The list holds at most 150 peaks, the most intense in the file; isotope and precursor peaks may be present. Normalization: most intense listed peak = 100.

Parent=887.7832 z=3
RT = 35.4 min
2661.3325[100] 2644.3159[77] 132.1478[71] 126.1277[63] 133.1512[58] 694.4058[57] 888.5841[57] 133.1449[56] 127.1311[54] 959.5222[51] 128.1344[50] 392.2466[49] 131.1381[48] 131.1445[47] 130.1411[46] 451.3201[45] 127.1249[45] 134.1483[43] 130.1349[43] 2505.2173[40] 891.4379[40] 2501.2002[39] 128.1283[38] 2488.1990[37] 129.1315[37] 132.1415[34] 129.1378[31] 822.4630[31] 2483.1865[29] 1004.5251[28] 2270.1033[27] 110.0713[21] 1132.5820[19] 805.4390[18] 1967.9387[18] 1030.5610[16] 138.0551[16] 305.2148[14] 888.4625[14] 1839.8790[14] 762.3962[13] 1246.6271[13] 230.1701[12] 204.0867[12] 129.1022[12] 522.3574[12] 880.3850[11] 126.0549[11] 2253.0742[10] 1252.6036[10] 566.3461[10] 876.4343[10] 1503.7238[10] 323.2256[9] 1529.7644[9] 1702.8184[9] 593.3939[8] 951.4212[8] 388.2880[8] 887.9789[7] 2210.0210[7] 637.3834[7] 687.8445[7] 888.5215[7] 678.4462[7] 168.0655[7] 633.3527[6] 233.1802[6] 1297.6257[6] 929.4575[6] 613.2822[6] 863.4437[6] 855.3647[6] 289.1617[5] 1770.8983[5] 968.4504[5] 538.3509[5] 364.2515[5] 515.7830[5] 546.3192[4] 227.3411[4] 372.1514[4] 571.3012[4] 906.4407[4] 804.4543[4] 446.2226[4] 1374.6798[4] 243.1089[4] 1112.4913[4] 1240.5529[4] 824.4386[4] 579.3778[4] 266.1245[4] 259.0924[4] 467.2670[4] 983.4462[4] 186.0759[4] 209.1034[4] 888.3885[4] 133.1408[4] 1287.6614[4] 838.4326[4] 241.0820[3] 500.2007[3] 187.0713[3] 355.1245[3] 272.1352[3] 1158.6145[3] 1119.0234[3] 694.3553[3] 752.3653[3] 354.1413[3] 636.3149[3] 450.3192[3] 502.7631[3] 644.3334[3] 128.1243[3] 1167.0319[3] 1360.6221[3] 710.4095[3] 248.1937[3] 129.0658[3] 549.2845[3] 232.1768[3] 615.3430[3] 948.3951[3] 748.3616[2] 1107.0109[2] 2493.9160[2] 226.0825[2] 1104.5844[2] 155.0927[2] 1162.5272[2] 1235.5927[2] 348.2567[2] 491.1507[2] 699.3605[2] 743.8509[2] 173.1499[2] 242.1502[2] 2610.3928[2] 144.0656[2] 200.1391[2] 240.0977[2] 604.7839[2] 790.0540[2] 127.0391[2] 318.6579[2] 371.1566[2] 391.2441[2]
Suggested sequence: (+304.21)-SPGSEEIQNQEQAHQGADK(+304.21), near certain, 99%
Modifications: a TMTpro tag on the N-terminus and a TMTpro tag on K19 | Chemical formula: C98[13C]14H179N29[15N]4O41 | Cleavages seen: 17 of 18 | Source protein: Synaptotagmin-like protein 5 (Sytl5, Q812E4) | Taxon: Rattus norvegicus | Measured neutral mass: 2660.328 Da | Residues whose order the peaks leave open: P2-G3
Ions assigned:
451.3201  y1
566.3461  y2
637.3834  y3
694.4058  y4
822.4630  y5
959.5222  y6
1030.5610  y7
515.7830  y7++
1158.6145  y8
1287.6614  y9
644.3334  y9++
1529.7644  y11
1770.8983  y13
2270.1033  y18
392.2466  b1
546.3192  b3
633.3527  b4
762.3962  b5
891.4379  b6
1004.5251  b7
1132.5820  b8
1246.6271  b9
1374.6798  b10
1503.7238  b11
1702.8184  b13
1839.8790  b14
1967.9387  b15
804.4543  y5-H2O
805.4390  y5-NH3
571.3012  y8-NH3++
699.3605  y10-H2O++
2253.0742  y18-NH3
615.3430  b4-H2O
364.2515  a1
863.4437  a6
1104.5844  a8
2661.3325  precursor
129.0658  internal-GA
187.0713  internal-AD
209.1034  internal-AH
241.0820  internal-EE-H2O
242.1502  internal-IQ
243.1089  internal-QN
259.0924  internal-EE
266.1245  internal-HQ
354.1413  internal-NQE-H2O
371.1566  internal-PGSE
372.1514  internal-NQE
500.2007  internal-PGSEE
613.2822  internal-PGSEEI
110.0713  H immonium
305.2148  tag ion
126.1277  reporter
127.1249  reporter
127.1311  reporter
128.1243  reporter
128.1283  reporter
128.1344  reporter
129.1315  reporter
129.1378  reporter
130.1349  reporter
130.1411  reporter
131.1381  reporter
131.1445  reporter
132.1415  reporter
132.1478  reporter
133.1408  reporter
133.1449  reporter
133.1512  reporter
134.1483  reporter

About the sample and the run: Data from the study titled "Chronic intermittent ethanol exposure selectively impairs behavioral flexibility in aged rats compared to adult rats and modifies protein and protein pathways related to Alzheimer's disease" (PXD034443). Sample from Rattus norvegicus. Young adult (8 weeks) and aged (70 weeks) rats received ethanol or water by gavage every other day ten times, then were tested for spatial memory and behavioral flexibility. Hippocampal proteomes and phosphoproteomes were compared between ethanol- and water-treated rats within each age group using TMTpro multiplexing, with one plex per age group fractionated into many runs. The sample: material: hippocampus; time: young adult (8 weeks old at start); tmt mix: ethanol gavage and water gavage rats; fraction: 10. The protease here was trypsin. What were the spectra measured on? Q Exactive HF.